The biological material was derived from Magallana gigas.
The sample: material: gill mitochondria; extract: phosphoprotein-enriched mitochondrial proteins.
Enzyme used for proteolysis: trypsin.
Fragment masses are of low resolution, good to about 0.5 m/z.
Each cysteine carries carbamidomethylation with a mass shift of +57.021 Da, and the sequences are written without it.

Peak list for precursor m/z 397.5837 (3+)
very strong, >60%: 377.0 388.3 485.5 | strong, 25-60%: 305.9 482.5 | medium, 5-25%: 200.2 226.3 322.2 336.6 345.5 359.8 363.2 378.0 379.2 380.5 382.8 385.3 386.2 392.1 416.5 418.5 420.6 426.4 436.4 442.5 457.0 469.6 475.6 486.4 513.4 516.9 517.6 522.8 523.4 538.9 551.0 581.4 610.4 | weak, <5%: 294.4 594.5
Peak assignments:
513.4  y4+
610.4  y5+
305.9  y5++
418.5  y7++
482.5  y8++
538.9  y9++
581.4  b5+
388.3  b7++
200.2  a2+
Possible sequences: {"NIKPKPPLQR": 0.99}
Chemical formula: C54H95N17O13
Mass error: -0.2 ppm
Cleavages seen: 6 of 9
Stretches of unproven order: P4-K5, L8-R10